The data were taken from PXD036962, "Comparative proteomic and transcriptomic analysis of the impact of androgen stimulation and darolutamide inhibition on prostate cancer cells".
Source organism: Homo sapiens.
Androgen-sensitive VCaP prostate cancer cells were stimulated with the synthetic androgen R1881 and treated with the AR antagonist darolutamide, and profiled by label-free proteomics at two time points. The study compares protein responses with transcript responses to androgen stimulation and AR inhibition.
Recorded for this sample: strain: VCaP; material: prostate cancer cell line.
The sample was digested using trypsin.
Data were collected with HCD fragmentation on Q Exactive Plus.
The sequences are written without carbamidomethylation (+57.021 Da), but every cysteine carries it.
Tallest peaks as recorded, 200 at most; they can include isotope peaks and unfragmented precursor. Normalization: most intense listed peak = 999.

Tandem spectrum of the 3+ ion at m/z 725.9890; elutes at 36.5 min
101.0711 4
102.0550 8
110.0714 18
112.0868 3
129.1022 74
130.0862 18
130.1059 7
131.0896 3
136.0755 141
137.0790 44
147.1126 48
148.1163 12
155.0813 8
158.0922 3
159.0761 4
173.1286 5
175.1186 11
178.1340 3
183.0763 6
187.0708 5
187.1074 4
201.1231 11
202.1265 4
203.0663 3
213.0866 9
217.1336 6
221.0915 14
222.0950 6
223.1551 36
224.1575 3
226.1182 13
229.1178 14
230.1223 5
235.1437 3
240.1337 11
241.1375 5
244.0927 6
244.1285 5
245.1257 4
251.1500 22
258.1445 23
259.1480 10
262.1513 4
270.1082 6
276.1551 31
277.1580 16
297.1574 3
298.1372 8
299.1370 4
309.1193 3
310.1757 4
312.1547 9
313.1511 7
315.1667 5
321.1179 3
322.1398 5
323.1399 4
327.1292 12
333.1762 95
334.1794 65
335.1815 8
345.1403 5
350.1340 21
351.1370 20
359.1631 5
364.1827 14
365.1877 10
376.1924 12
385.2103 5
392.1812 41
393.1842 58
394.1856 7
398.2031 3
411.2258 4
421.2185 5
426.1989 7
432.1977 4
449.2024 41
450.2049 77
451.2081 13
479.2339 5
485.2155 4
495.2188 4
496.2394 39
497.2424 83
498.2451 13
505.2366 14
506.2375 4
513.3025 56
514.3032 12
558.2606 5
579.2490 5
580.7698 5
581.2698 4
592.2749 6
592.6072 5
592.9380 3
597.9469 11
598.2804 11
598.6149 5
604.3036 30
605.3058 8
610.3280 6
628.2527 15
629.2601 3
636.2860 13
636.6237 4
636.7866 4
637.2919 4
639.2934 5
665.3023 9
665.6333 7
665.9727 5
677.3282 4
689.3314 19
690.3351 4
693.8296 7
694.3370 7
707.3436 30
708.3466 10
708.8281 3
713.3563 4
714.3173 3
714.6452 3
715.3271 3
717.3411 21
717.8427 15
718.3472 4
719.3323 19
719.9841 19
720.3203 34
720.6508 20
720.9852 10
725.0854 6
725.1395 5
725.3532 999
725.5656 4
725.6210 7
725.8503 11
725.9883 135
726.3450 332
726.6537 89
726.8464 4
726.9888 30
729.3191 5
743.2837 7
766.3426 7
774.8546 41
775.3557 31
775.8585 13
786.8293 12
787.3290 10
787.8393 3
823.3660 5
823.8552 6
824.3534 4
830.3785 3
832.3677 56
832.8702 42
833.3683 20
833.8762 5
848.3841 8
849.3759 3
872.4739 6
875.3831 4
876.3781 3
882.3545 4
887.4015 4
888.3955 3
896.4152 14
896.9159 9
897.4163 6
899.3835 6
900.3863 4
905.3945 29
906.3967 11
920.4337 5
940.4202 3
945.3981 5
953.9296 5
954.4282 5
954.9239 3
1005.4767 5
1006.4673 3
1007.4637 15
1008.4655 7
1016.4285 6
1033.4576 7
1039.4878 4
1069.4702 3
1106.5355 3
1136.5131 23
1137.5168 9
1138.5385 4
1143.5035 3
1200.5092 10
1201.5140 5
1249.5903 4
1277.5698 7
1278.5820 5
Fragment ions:
* 101.0711 = imm. Q
* 102.0550 = imm. E
* 112.0868 = imm. R-NH3
* 155.0813 = a(2)
* 158.0922 = y(1)-NH3
* 175.1186 = y(1)
* 183.0763 = b(2)
* 245.1257 = y(2)-NH3
* 262.1513 = y(2)
* 270.1082 = b(3)
* 359.1631 = y(3)-NH3
* 376.1924 = y(3)
* 495.2188 = b(5)-H2O
* 505.2366 = y(4)
* 506.2375 = y(4) iso1
* 604.3036 = y(5)
* 605.3058 = y(5) iso1
* 628.2527 = b(6)
* 629.2601 = b(6) iso1
* 636.2860 = b(11)(2+)
* 636.7866 = b(11)(2+) iso1
* 637.2919 = b(11)(2+) iso2
* 639.2934 = y(11)(2+)
* 665.3023 = y(17)(3+)
* 665.6333 = y(17)(3+) iso1
* 665.9727 = y(17)(3+) iso2
* 708.8281 = y(12)-NH3(2+)
* 717.3411 = y(12)(2+)
* 717.8427 = y(12)(2+) iso1
* 718.3472 = y(12)(2+) iso2
* 719.3323 = y(6)
* 719.9841 = prec-H2O(3+)
* 720.3203 = prec-NH3(3+)
* 720.6508 = prec-NH3(3+) iso1
* 720.9852 = prec-NH3(3+) iso2
* 725.9883 = prec(3+)
* 729.3191 = b(13)(2+)
* 743.2837 = b(7)
* 766.3426 = y(13)-NH3(2+)
* 774.8546 = y(13)(2+)
* 775.3557 = y(13)(2+) iso1
* 775.8585 = y(13)(2+) iso2
* 786.8293 = b(14)(2+)
* 787.3290 = b(14)(2+) iso1
* 823.3660 = y(14)-H2O(2+)
* 823.8552 = y(14)-NH3(2+)
* 824.3534 = y(14)-NH3(2+) iso1
* 832.3677 = y(14)(2+)
* 832.8702 = y(14)(2+) iso1
* 833.3683 = y(14)(2+) iso2
* 833.8762 = y(14)(2+) iso3
* 882.3545 = b(8)-NH3
* 896.4152 = y(15)(2+)
* 896.9159 = y(15)(2+) iso1
* 897.4163 = y(15)(2+) iso2
* 899.3835 = b(8)
* 900.3863 = b(8) iso1
* 905.3945 = y(8)
* 906.3967 = y(8) iso1
* 953.9296 = y(16)(2+)
* 954.4282 = y(16)(2+) iso1
* 954.9239 = y(16)(2+) iso2
* 1016.4285 = y(9)-NH3
* 1033.4576 = y(9)
* 1143.5035 = b(10)
* 1277.5698 = y(11)
* 1278.5820 = y(11) iso1
Call: (-17.03)-QASDKDDRPFQGEDVENSR
P(correct): 99%
Next best: nothing close
Mods: cyclisation to pyroglutamate on the N-terminus; Molecular formula: C88H134N28O37; Species: Homo sapiens; Order taken from the database: Q1-A2, P9-F10, G12-E13
Another precursor seems to contribute: GDATVSYEDPPTAK (2+, m/z 725.84): y(1) 147.1126, b(3) 244.0927, b(4) 345.1403, y(5) 513.3025, y(8) 920.4337, y(9) 1007.4637, y(10) 1106.5355